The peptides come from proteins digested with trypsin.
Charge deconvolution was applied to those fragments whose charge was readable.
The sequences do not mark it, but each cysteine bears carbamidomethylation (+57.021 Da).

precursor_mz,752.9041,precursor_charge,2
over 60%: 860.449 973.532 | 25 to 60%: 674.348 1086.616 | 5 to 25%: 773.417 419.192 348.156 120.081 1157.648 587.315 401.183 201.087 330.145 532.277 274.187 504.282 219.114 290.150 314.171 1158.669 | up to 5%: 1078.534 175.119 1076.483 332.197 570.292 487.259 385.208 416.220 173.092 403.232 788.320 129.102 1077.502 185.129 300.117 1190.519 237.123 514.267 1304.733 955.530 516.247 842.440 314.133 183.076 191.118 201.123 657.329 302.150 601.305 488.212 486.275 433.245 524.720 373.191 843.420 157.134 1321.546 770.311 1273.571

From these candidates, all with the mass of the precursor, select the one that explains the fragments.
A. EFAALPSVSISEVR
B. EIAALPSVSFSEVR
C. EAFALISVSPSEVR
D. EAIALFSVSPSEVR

C, sequence EAFALISVSPSEVR. b and y ions matched to peaks: 9 for A, 5 for B, 15 for C and 11 for D.

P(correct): 0.99
Assigned peaks:
ion	m/z
Imm-F	120.081
internal AL-CO	157.134
a2	173.092
y1	175.119
b2-H2O	183.076
internal AL	185.129
internal AF-CO	191.118
b2	201.087
internal IS	201.123
internal AF	219.114
y2	274.187
internal AFA	290.150
internal PSE	314.133
b3-H2O	330.145
internal FAL	332.197
b3	348.156
b4-H2O	401.183
y3	403.232
b4	419.192
a5	504.282
b5-H2O	514.267
b5	532.277
y5-NH3	570.292
y5	587.315
y6	674.348
y7	773.417
y8-H2O	842.440
y8-NH3	843.420
y8	860.449
y9-H2O	955.530
y9	973.532
y10	1086.616
y11	1157.648
y12	1304.733